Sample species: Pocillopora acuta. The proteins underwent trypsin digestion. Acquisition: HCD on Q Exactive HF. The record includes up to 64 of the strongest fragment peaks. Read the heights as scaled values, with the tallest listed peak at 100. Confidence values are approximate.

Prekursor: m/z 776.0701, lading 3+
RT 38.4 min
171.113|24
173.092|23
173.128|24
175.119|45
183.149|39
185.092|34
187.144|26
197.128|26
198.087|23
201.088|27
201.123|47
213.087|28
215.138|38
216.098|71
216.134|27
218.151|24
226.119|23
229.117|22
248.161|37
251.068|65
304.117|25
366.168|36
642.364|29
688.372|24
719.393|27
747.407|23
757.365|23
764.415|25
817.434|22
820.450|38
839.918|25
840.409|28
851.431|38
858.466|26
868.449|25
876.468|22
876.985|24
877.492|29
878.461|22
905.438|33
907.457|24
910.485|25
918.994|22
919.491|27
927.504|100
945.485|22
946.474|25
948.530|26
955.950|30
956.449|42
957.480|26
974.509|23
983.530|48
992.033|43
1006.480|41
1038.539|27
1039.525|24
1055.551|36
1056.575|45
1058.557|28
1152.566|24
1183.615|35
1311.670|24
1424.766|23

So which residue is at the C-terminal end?
It is lysine (K).

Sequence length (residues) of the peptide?
Its length is 20 residues.

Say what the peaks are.
198.087 b3-H2O; 216.098 b3; 248.161 y2; 747.407 y6-NH3; 820.450 y13²⁺; 876.985 y14²⁺; 877.492 y14²⁺ M+1; 918.994 y15-NH3²⁺; 919.491 y15-NH3²⁺ M+1; 927.504 y7; 983.530 y16-NH3²⁺; 992.033 y16²⁺; 1038.539 y8-NH3; 1055.551 y8; 1183.615 y9; 1311.670 y10; 1424.766 y11

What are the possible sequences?
1. GASQETLSKLQQQYQQFLTK (confidence 99%)

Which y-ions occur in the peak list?
y2, y7, y8, y9, y10, y11, y13, y14 and y16.

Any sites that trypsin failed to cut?
The count is 1, after K9.

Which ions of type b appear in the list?
b3.